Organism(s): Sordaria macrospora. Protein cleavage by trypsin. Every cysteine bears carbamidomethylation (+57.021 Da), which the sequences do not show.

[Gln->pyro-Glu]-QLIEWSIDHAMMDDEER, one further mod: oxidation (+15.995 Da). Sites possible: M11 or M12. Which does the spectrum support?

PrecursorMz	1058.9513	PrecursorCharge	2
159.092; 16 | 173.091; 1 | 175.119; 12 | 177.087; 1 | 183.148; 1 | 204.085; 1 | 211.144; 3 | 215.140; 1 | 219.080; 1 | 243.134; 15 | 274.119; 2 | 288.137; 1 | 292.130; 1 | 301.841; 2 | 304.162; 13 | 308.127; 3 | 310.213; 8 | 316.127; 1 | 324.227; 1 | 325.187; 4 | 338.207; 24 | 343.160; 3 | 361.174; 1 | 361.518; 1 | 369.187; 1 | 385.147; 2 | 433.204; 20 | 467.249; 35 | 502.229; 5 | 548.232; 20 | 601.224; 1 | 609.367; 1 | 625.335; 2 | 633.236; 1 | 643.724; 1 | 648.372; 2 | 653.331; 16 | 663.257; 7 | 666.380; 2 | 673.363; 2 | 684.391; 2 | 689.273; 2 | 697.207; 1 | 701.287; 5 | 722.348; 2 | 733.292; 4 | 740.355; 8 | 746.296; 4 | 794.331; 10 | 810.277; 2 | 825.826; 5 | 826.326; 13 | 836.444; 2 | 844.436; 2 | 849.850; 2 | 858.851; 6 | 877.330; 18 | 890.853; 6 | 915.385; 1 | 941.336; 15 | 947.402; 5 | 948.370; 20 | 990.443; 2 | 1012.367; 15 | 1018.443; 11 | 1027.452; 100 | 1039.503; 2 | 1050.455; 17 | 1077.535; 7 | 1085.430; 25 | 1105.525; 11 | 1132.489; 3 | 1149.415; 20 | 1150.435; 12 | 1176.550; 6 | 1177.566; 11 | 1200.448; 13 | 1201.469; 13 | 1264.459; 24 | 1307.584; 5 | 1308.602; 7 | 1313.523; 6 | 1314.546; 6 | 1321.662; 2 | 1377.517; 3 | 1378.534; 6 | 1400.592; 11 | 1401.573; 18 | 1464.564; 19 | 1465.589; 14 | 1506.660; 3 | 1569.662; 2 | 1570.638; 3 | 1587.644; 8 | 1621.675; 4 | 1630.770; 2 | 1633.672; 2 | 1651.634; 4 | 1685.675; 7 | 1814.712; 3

The peptide is [Gln->pyro-Glu]-QLIEWSIDHAMM[Oxidation]DDEER, with the modification on M12. Placement on M12 fits y6 at 810.277 and b11 at 1307.584; placement on M11 does not.

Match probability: 0.85
Close rivals: [Gln->pyro-Glu]-QLIEWSIDHAM[Oxidation]MDDEER [0.10]
Interpreted peaks (top candidate):
- imm. W, 159.092
- y1, 175.119
- int. IE-CO, 215.140
- int. IE, 243.134
- int. WS, 274.119
- y2, 304.162
- a3, 310.213
- int. EW, 316.127
- b3, 338.207
- y3, 433.204
- b4, 467.249
- int. WSID, 502.229
- y4, 548.232
- a5, 625.335
- b5, 653.331
- y5, 663.257
- y11²⁺, 689.273
- b6-H2O, 722.348
- b6, 740.355
- y6-CH4SO, 746.296
- y6, 810.277
- y13²⁺, 825.826
- y7-CH4SO, 877.330
- y7, 941.336
- y8-CH4SO, 948.370
- y8, 1012.367
- p-NH3²⁺, 1050.455
- a9, 1077.535
- y9-CH4SO, 1085.430
- b9, 1105.525
- y9, 1149.415
- b10, 1176.550
- y10-CH4SO, 1200.448
- y10, 1264.459
- b11, 1307.584
- y11, 1377.517
- y12, 1464.564
- b13, 1569.662